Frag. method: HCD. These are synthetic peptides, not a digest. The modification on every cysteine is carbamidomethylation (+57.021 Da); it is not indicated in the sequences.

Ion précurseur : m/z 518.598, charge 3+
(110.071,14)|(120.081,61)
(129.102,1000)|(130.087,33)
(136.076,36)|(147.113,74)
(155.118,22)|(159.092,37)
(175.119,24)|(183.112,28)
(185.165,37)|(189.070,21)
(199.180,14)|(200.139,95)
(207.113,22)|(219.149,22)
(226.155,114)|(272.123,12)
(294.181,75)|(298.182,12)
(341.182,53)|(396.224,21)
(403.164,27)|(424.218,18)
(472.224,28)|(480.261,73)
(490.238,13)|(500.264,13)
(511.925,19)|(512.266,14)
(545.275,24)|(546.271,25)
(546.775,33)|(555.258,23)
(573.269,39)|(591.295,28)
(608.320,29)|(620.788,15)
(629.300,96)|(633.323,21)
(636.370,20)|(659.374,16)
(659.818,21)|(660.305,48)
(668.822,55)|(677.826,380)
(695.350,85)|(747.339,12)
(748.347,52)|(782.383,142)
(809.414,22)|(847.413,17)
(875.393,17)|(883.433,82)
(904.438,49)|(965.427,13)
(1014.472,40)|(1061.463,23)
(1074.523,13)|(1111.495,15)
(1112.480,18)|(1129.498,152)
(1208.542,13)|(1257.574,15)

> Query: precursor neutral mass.
1552.772 Da, found by subtracting 1.00728 from the m/z and multiplying the difference by 3.

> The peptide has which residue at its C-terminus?
Lysine (K)

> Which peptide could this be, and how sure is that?
AKPKDMTSSQWFK (secure)

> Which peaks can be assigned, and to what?
y1 +K at 147.113 | y2 +F at 294.181 | y3 +W at 480.261 | y4 +Q at 608.320 | y5 +S at 695.350 | y6 +S at 782.383 | y7 +T at 883.433 | y8 +M at 1014.472 | y9 +D at 1129.498 | y10++ +K at 629.300 | y11++ +P at 677.826 | b2 +AK at 200.139 | b10 at 1074.523 | y1-H2O at 129.102 | y1-NH3 at 130.087 | y4-NH3 at 591.295 | y9-H2O at 1111.495 | y9-NH3 at 1112.480 | y10-NH3++ at 620.788 | y11-H2O++ at 668.822 | b2-NH3 at 183.112 | int. KP at 226.155 | int. PKD at 341.182 | int. PKDM at 472.224 | int. PKDMT at 573.269 | int. PKDMTS at 660.305 | Imm-F at 120.081 | Imm-W at 159.092

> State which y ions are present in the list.
y1, y2, y3, y4, y5, y6, y7, y8, y9, y10 and y11.

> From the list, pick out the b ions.
b2 and b10.